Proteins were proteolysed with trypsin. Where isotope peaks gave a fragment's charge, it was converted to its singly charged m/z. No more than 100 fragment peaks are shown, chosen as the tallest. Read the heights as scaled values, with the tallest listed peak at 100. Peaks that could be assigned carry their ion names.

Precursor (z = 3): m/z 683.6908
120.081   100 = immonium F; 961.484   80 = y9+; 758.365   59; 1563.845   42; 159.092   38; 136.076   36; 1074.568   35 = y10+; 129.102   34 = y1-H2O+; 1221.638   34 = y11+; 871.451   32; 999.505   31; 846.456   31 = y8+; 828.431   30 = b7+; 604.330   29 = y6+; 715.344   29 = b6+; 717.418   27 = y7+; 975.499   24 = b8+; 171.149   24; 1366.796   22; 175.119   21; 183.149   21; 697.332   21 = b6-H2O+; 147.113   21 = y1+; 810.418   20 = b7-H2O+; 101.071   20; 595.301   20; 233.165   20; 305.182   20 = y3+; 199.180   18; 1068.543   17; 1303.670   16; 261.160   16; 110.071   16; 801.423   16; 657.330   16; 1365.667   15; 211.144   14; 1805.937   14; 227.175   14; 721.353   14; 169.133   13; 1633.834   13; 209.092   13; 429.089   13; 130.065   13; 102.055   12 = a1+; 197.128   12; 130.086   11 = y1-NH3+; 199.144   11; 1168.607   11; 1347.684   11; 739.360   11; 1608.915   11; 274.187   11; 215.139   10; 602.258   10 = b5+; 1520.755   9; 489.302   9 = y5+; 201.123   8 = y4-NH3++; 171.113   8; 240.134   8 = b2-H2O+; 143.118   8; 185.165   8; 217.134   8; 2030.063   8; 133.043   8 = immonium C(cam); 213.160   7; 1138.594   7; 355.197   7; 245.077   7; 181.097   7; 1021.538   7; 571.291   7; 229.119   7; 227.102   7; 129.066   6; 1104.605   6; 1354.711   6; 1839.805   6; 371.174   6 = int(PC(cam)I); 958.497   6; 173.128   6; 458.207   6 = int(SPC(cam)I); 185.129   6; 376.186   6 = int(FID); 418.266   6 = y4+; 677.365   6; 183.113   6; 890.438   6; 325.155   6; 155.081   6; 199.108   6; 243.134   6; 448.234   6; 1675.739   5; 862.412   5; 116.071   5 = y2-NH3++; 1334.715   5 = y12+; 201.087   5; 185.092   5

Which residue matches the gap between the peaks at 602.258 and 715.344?
They sit 113.086 apart, and that matches leucine or isoleucine (L/I) (residue mass 113.084).

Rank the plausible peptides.
EKSPC(cam)IIFIDEIDAIGTK (99%)

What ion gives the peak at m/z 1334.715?
The ion y12+ accounts for m/z 1334.715: the last 12 residues (IFIDEIDAIGTK), charge 1+.